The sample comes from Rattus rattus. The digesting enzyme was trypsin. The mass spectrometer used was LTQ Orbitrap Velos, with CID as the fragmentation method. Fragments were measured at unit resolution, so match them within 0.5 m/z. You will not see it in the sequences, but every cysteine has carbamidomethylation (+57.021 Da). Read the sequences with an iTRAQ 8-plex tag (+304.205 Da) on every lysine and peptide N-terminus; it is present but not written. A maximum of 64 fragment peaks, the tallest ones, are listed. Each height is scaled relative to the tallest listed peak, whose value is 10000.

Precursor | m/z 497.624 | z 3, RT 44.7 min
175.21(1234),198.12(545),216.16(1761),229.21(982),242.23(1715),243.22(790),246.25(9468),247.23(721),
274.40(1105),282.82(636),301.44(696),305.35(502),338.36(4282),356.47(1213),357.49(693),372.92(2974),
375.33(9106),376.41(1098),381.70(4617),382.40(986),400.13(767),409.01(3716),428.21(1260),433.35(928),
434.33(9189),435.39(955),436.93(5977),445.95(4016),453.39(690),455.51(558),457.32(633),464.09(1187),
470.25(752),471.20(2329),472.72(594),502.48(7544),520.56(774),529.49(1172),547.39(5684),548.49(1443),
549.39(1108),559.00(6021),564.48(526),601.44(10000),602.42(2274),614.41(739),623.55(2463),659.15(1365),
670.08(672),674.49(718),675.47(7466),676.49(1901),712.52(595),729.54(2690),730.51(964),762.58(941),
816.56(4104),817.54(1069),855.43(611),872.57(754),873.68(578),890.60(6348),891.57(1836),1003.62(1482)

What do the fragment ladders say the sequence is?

The neutral mass of the precursor (m/z 497.624, 3+) is 1489.850 Da.

Stepping through the y ions from the C-terminus, beginning from water plus a proton (19.018):
y1 175.21: +156.19 = R
y2 246.25: +71.04 = A
y3 375.33: +129.08 = E
y5 601.44: +226.11 = possibly E + P, or L/I + L/I
y6 729.54: +128.10 = Q
y7 816.56: +87.02 = S
Subtracting the last y ion from MH+: 674.30 = a gap, left open

b series | from N-terminus | start H+ (1.007):
b1 434.33: +433.32 = E with the terminal +304.21
b2 547.39: +113.06 = L/I
b3 675.47: +128.08 = Q
b4 762.58: +87.11 = S
b5 890.60: +128.02 = Q
b6 1003.62: +113.02 = L/I

Joining the ladders at b 1003.62 and y 375.33: 112.91 = L/I

This spectrum was matched to ELQSQILEAR, which has a computed mass of 1489.841 Da. The ladders do not distinguish L from I.

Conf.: 0.90
Fragment annotation:
mz,ion
175.21,y1 +R
246.25,y2 +A
375.33,y3 +E
601.44,y5 +IL
301.44,y5^2+
729.54,y6 +Q
816.56,y7 +S
409.01,y7^2+
472.72,y8^2+ +Q
434.33,b1 +E
547.39,b2 +L
274.40,b2^2+
675.47,b3 +Q
762.58,b4 +S
890.60,b5 +Q
445.95,b5^2+
1003.62,b6 +I
502.48,b6^2+
559.00,b7^2+ +L
623.55,b8^2+ +E
659.15,b9^2+ +A
229.21,y2-17
712.52,y6-17
356.47,y6-18^2+
520.56,y9-18^2+
872.57,b5-18
436.93,b5-18^2+
614.41,b8-18^2+
529.49,y9^2+ or b2-18
376.41,y3 13C
435.39,b1 13C
548.49,b2 13C
602.42,y5 13C
676.49,b3 13C
730.51,y6 13C
817.54,y7 13C
891.57,b5 13C